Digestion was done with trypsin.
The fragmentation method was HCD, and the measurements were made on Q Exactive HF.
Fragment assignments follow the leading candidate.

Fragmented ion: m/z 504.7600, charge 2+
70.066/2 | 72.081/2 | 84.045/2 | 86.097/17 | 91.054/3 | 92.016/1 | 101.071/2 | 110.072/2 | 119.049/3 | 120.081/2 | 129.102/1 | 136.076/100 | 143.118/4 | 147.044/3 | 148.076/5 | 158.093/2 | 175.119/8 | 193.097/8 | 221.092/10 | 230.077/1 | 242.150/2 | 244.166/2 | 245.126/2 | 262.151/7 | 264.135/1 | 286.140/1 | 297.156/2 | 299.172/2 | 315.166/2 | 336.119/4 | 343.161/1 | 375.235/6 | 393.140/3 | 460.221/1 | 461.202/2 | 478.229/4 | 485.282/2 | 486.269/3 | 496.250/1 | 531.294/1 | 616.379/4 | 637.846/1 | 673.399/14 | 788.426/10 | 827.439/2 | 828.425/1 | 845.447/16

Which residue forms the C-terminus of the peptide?
R = arginine.

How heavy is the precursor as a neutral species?
That works out to 1007.505 Da: (m/z − 1.00728) × 2.

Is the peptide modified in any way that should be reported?
No modifications to list.

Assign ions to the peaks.
imm(Q-NH3) (84.045) | imm(L/I) (86.097) | imm(Q) (101.071) | imm(Y) (136.076) | y1-NH3 (158.093) | y1 (175.119) | a2 (193.097) | b2 (221.092) | int. GDG (230.077) | int. IQ (242.150) | y2-NH3 (245.126) | y2 (262.151) | int. DGI (286.140) | int. GIQ (299.172) | b3 (336.119) | int. GDGI (343.161) | y3 (375.235) | b4 (393.140) | y4-H2O (485.282) | y4-NH3 (486.269) | precursor-NH3++ (496.250) | y5 (616.379) | y6 (673.399) | y7 (788.426) | y8-H2O (827.439) | y8-NH3 (828.425) | y8 (845.447)

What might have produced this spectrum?
YGDGIQLSR
ID confidence: confident, 99%

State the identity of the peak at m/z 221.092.
m/z 221.092: b2, the first 2 residues (YG), charge 1+.

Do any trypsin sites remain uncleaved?
No site was missed.